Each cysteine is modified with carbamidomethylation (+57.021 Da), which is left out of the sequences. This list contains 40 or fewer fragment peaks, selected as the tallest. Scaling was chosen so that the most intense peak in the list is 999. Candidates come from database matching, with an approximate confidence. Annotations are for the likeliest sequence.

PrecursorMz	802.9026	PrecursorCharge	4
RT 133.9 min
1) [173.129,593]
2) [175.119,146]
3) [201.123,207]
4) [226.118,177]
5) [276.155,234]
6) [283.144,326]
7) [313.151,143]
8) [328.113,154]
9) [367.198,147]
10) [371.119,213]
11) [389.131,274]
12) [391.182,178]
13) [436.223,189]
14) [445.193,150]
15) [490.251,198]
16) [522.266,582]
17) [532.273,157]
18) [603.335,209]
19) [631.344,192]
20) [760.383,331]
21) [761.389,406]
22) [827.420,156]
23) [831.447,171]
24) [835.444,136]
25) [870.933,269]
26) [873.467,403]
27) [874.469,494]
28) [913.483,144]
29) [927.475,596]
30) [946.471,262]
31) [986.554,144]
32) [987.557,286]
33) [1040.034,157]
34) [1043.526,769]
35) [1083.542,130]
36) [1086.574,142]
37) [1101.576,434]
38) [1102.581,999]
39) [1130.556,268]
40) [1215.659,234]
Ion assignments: {"276.155": "y2+ +EK", "391.182": "y3+ +D", "490.251": "y4+ +V", "603.335": "y5+ +L", "831.447": "y7+ +DL", "946.471": "y8+ +D", "1043.526": "y9+ +P", "522.266": "y9++", "1130.556": "y10+ +S", "201.123": "b2+ +SL", "445.193": "b4+ +DE", "870.933": "b16++", "927.475": "b17++ +I", "1040.034": "b19++ +PQ", "1083.542": "b20++ +S", "173.129": "a2+", "226.118": "PQ internal", "313.151": "PQS internal", "328.113": "PDD internal"}
ID: SLDELEFGKPYGPHLGIPQSPDDLLVDEK
Est. probability: 0.90
Lower-ranked matches: none close
Modified residues: none; Calculated monoisotopic mass: 3207.5976 Da; Mass error: -5.1 ppm; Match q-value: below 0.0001; Protein: DMSO reductase chain A (dmsA, O67280); Species: Aquifex aeolicus; Order not fixed by the main ion series: S1-L2, D3-E4, L5-G16, P18-Q19, D23-L24, E28-K29

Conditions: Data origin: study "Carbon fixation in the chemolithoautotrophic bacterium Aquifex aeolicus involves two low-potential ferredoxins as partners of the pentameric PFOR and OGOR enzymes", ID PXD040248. Taxon: Aquifex aeolicus. The sample: strain: VF5; material: cells; medium: SME mineral medium with thiosulfate under H2/CO2; time: late exponential phase; extract: total protein extract (5% SDS), S-Trap digestion. Protein cleavage by trypsin. Fragment spectra were generated by HCD and measured on Q Exactive.